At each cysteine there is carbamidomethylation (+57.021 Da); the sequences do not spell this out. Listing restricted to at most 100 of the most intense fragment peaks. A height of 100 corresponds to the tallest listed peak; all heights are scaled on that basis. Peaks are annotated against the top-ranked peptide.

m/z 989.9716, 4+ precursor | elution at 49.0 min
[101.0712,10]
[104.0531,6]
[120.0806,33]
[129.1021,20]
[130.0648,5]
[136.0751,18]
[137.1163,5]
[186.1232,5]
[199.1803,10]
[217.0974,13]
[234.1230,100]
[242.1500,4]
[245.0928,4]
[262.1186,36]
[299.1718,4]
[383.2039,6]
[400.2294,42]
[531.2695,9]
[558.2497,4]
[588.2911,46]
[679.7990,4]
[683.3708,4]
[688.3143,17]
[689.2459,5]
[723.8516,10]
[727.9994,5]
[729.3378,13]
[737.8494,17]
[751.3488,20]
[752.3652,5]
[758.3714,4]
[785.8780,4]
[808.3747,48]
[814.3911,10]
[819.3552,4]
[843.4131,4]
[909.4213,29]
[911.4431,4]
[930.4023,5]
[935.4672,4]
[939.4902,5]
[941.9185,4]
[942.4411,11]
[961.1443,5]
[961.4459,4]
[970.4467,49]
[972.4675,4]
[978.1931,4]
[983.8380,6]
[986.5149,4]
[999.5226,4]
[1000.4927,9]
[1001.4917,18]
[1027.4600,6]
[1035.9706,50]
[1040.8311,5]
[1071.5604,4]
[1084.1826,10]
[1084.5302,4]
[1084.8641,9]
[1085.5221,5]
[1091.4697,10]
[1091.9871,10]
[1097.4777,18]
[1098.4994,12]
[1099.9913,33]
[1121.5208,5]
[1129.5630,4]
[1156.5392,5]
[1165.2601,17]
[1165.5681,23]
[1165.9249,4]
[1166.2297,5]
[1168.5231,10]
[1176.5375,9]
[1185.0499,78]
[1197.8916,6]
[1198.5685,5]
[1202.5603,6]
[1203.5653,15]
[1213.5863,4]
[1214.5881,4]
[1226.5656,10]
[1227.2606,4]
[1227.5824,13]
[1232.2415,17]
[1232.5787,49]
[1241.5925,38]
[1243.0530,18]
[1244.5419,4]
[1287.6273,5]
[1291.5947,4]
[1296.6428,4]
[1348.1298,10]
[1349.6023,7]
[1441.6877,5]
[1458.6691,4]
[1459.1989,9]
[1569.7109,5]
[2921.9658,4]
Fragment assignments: 101.07 (Imm-Q), 104.05 (Imm-M), 120.08 (Imm-F), 136.08 (Imm-Y), 186.12 (int(GK)), 234.12 (a2), 242.15 (int(QL)), 245.09 (b2-NH3), 262.12 (b2), 299.17 (int(GLQ)), 383.20 (y3-NH3), 400.23 (y3), 531.27 (y4), 588.29 (y5), 679.80 (b12-NH3++), 688.31 (b12++), 689.25 (b6-NH3), 729.34 (b13-NH3++), 737.85 (b13++), 751.35 (y6), 785.88 (b14-NH3++), 808.37 (y7), 814.39 (b15-NH3++), 819.36 (b7), 909.42 (y8), 930.40 (b8-NH3), 941.92 (y18++), 961.45 (y19-H2O++), 970.45 (y19++), 1000.49 (b18-NH3++), 1027.46 (y20-NH3++), 1035.97 (y20++), 1084.18 (y31+++), 1091.47 (y21-NH3++), 1097.48 (y10), 1099.99 (y21++), 1156.54 (y22++), 1168.52 (y11), 1176.54 (y23-NH3++), 1185.05 (y23++), 1214.59 (b22-NH3++), 1232.24 (y35+++), 1232.58 (y24-H2O++), 1241.59 (y24++), 1244.54 (b11-NH3), 1348.13 (y26++)
Peptide: NFSDNQLQEGKNVIGLQMGTNRGASQAGMTGYGMPRQ as its M+1 isotope
Estimated confidence: fairly confident
Mods: none
Molecular formula: C163H263N53O56S3
Matched intensity: 70%
Backbone bonds with an ion: 20 of 36
Species: Homo sapiens

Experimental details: Sample: Homo sapiens. Recorded for this sample: material: cell lysate; method: SILAC, Q Exactive; silac pair: MCF-10A vs MCF-7. How were the ions fragmented? By HCD.